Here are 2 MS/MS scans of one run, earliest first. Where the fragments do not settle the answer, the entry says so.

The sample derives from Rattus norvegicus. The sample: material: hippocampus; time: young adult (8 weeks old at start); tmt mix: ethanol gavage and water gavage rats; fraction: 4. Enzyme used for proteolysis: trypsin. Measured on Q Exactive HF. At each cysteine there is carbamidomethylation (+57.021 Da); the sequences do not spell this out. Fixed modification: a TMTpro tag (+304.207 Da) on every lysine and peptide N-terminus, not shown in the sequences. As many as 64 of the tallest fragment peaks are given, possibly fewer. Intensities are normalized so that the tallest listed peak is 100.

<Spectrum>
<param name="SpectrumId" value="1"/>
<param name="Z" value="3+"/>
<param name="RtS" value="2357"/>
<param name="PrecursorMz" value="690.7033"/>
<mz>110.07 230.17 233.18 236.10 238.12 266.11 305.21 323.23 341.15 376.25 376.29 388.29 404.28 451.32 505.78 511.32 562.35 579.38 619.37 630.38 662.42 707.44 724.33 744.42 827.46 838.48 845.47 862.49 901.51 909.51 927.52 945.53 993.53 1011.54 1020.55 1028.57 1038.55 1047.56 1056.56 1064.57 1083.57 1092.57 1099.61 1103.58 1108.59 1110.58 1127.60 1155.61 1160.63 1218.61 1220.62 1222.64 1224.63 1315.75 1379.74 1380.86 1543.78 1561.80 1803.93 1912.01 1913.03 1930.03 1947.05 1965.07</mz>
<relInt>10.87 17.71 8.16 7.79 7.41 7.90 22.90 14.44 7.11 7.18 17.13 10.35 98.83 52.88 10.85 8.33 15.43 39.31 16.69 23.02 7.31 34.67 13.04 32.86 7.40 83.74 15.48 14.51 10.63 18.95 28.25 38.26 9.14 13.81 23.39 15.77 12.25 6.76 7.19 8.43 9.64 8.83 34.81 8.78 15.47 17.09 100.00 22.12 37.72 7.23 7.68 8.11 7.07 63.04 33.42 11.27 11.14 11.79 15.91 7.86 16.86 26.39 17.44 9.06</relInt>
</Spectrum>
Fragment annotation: no assignments
Sequence: unknown
Observed mass: 2069.088 Da

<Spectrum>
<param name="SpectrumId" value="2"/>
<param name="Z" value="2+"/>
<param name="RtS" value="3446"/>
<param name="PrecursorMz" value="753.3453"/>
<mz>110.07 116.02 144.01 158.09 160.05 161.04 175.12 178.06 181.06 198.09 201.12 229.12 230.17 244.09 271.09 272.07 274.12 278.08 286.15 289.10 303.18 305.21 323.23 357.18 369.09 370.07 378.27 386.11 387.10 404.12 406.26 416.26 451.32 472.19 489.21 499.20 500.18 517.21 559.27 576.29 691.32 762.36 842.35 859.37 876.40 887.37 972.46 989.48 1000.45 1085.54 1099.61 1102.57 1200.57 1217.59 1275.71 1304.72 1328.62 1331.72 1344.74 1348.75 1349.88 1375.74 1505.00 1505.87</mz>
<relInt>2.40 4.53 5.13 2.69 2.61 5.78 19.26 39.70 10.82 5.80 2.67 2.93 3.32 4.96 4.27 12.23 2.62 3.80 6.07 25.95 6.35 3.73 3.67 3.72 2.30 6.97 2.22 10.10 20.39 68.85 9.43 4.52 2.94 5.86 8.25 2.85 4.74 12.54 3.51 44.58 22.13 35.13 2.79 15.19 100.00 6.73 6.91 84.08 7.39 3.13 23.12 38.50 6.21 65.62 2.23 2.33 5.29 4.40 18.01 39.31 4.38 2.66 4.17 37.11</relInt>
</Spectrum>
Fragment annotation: no assignments
Sequence: no reliable match
Observed mass: 1504.676 Da